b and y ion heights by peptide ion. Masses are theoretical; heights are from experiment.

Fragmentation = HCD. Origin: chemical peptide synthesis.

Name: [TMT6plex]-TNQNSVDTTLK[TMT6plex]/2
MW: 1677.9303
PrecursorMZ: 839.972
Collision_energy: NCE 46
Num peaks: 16
331.218 68 b1
376.276 100 y1
445.261 65 b2
489.360 36 y2
573.319 48 b3
590.407 16 y3
687.362 49 b4
691.455 29 y4
774.394 33 b5
806.482 13 y5
873.463 9 b6
905.551 4 y6
988.490 30 b7
992.583 3 y7
1089.537 4 b8
1106.625 1 y8

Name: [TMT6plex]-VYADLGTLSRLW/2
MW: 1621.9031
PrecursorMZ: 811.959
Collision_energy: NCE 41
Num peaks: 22
205.097 9 y1
318.181 7 y2
329.239 55 b1
474.282 5 y3
492.302 26 b2
561.314 7 y4
563.339 16 b3
653.372 11 b10²⁺
674.398 6 y5
678.366 100 b4
709.914 2 b11²⁺
775.446 4 y6
791.450 22 b5
832.468 14 y7
848.472 29 b6
945.552 94 y8
949.519 30 b7
1060.579 10 y9
1062.603 5 b8
1131.616 17 y10
1149.635 6 b9
1294.679 31 y11

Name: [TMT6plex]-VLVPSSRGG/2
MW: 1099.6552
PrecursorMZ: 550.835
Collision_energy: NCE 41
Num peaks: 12
133.061 5 y2
289.162 7 y3
329.239 55 b1
376.194 8 y4
442.323 93 b2
484.808 8 b7²⁺
541.391 100 b3
560.279 61 y6
659.347 22 y7
725.476 14 b5
772.431 52 y8
812.508 10 b6

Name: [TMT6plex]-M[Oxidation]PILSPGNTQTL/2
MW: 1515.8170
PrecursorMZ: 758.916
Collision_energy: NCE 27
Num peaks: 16
132.102 3 y1
233.150 13 y2
361.208 7 y3
377.206 13 b1
462.256 4 y4
587.342 13 b3
700.427 43 b4
730.373 39 y7
787.459 100 b5
817.405 12 y8
930.489 2 y9
941.533 7 b7
1055.576 17 b8
1140.626 1 y11
1156.623 14 b9
1284.682 7 b10

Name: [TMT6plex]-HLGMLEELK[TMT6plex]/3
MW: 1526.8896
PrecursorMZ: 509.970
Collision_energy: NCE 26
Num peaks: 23
240.660 2 b2²⁺
245.184 9 y2²⁺
269.171 27 b3²⁺
309.705 1 y3²⁺
334.691 46 b4²⁺
367.229 12 b1
374.226 1 y4²⁺
376.276 100 y1
391.233 34 b5²⁺
430.768 2 y5²⁺
455.755 62 b6²⁺
480.313 8 b2
489.360 72 y2
520.276 55 b7²⁺
537.335 33 b3
576.818 4 b8²⁺
618.402 68 y3
668.375 71 b4
747.445 52 y4
781.459 22 b5
860.529 8 y5
910.502 12 b6
1039.544 7 b7

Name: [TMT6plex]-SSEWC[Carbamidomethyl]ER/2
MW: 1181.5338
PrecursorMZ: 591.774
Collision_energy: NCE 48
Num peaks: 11
175.119 94 y1
304.162 16 y2
317.202 21 b1
404.234 31 b2
464.192 11 y3
533.277 100 b3
650.271 24 y4
719.356 14 b4
779.314 4 y5
866.346 4 y6
879.387 3 b5

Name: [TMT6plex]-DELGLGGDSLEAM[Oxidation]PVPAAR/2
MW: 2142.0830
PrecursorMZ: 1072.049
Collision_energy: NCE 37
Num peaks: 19
175.119 31 y1
246.156 3 y2
317.193 6 y3
345.197 67 b1
414.246 51 y4
474.240 100 b2
513.314 4 y5
587.324 44 b3
610.367 34 y6
644.345 71 b4
757.429 43 b5
814.451 18 b6
828.440 6 y8
871.472 5 b7
986.499 46 b8
1073.531 17 b9
1186.615 10 b10
1315.658 14 b11
1386.695 11 b12

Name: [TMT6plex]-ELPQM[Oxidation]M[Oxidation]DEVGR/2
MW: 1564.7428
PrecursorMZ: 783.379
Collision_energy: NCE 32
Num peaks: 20
175.119 13 y1
232.140 6 y2
331.209 35 y3
359.213 71 b1
460.251 57 y4
472.297 100 b2
547.734 5 y9²⁺
569.350 3 b3
575.278 6 y5
604.276 4 y10²⁺
697.408 17 b4
722.314 3 y6
844.444 6 b5
991.479 1 b6
1094.460 19 y9
1106.506 7 b7
1207.545 6 y10
1235.549 4 b8
1334.617 1 b9
1391.638 2 b10

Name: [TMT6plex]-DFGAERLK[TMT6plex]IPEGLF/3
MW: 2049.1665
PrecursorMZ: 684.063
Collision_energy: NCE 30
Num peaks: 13
166.086 54 y1
345.197 69 b1
453.238 31 b6²⁺
562.287 66 y5
651.411 54 y9²⁺
688.409 31 b8²⁺
744.951 57 b9²⁺
749.367 29 b5
779.961 34 y12²⁺
853.496 100 y13²⁺
857.998 17 b11²⁺
886.509 26 b12²⁺
943.051 29 b13²⁺

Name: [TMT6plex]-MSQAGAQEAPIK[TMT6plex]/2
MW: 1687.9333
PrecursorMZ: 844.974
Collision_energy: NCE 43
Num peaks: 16
361.211 56 b1
376.276 98 y1
448.243 45 b2
489.360 13 y2
576.301 60 b3
586.413 100 y3
647.338 37 b4
657.450 32 y4
704.360 51 b5
775.397 40 b6
786.492 6 y5
903.456 32 b7
914.551 3 y6
1032.498 38 b8
1042.609 5 y8
1103.535 14 b9

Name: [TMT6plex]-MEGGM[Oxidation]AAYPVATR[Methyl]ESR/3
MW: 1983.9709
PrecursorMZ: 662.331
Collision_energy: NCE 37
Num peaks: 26
175.119 29 y1
262.151 100 y2
281.159 7 y4²⁺
361.211 18 b1
367.201 3 y6²⁺
391.194 7 y3
465.262 42 y8²⁺
490.253 19 b2
546.793 14 y9²⁺
547.275 11 b3
561.310 3 y4
582.312 13 y10²⁺
604.296 31 b4
617.831 25 y11²⁺
733.395 6 y6
748.370 4 y14²⁺
751.332 20 b5
812.891 3 y15²⁺
822.369 18 b6
832.464 4 y7
862.421 7 b14²⁺
893.406 22 b7
905.937 4 b15²⁺
929.516 18 y8
1056.469 6 b8
1092.580 3 y9

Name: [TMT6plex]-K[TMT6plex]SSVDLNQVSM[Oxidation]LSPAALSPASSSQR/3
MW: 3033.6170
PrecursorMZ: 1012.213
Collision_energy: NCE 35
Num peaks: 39
175.119 10 y1
294.218 1 b1²⁺
303.178 3 y2
337.734 1 b2²⁺
366.685 1 y7²⁺
381.250 3 b3²⁺
390.210 3 y3
430.784 4 b4²⁺
477.242 4 y4
488.297 67 b5²⁺
544.839 14 b6²⁺
564.274 5 y5
587.428 8 b1
601.861 47 b7²⁺
635.311 3 y6
665.890 88 b8²⁺
674.460 3 b2
715.424 27 b9²⁺
732.363 36 y7
758.940 27 b10²⁺
761.492 4 b3
819.396 28 y8
860.561 6 b4
889.000 3 b12²⁺
932.480 22 y9
975.588 33 b5
1003.517 19 y10
1074.554 11 y11
1088.672 9 b6
1171.607 100 y12
1202.714 23 b7
1258.639 46 y13
1330.773 18 b8
1371.723 16 y14
1429.842 7 b9
1516.874 4 b10
1518.758 1 y15
1605.790 4 y16
1663.909 1 b11

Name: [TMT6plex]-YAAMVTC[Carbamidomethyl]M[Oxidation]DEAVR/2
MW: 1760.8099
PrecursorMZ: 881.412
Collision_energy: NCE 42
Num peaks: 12
175.119 97 y1
274.187 9 y2
345.224 38 y3
393.234 79 b1
464.271 66 b2
474.267 100 y4
535.308 91 b3
589.294 12 y5
666.348 86 b4
765.417 42 b5
866.464 16 b6
1026.495 3 b7

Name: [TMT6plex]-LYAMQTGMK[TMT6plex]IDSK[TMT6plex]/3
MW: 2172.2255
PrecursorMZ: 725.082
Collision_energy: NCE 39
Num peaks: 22
343.254 100 b1
376.276 38 y1
463.308 92 y2
506.318 62 b2
524.842 6 y5²⁺
577.355 69 b3
578.335 39 y3
691.419 22 y4
708.395 29 b4
733.426 5 y9²⁺
741.914 4 b9²⁺
798.456 3 b10²⁺
798.946 5 y10²⁺
834.465 7 y11²⁺
836.454 19 b5
855.970 6 b11²⁺
915.997 7 y12²⁺
937.501 8 b6
994.523 13 b7
1048.677 5 y5
1125.563 8 b8
1337.786 5 y8